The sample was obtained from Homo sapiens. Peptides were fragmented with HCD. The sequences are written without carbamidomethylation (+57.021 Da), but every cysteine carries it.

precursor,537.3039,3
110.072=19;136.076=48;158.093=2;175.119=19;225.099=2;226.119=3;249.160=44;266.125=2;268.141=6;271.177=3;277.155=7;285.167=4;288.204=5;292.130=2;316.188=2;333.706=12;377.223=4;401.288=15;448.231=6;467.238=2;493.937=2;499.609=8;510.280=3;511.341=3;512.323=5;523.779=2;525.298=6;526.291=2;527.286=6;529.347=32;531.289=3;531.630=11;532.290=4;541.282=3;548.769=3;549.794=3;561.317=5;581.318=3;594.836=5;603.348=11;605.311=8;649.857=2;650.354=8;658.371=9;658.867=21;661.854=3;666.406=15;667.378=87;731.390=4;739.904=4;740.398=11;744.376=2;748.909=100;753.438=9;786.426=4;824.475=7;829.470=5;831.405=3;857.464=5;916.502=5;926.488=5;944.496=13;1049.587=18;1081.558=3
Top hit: LYQRPQASHQLLR 99%
Calculated mass: 1608.8849 Da; Error: +3.1 ppm; Matched intensity: 91%; Bond coverage: 12 of 12; Species: Homo sapiens; Neutral mass: 1608.890 Da
Fragment matches: immonium H at 110.07, immonium Y at 136.08, y1-NH3 at 158.09, y1 at 175.12, SH internal at 225.10, PQ internal at 226.12, a2 at 249.16, HQ internal at 266.13, y2-NH3 at 271.18, b2 at 277.16, QR internal at 285.17, y2 at 288.20, YQ internal at 292.13, y5 2+ at 333.71, y6 2+ at 377.22, y3 at 401.29, YQR internal at 448.23, y12 3+ at 499.61, QRPQ internal at 510.28, y4-NH3 at 512.32, y9 2+ at 525.30, y4 at 529.35, parent-NH3 3+ at 531.63, b9 2+ at 541.28, b4 at 561.32, y10-NH3 2+ at 594.84, y10 2+ at 603.35, b10 2+ at 605.31, b5 at 658.37, y11-NH3 2+ at 658.87, b11 2+ at 661.85, y5 at 666.41, y11 2+ at 667.38, y12-H2O 2+ at 739.90, y12-NH3 2+ at 740.40, y12 2+ at 748.91, y6 at 753.44, b6 at 786.43, y7 at 824.48, a7 at 829.47, b7 at 857.46, a8 at 916.50, b8-H2O at 926.49, b8 at 944.50, y9 at 1049.59, b9 at 1081.56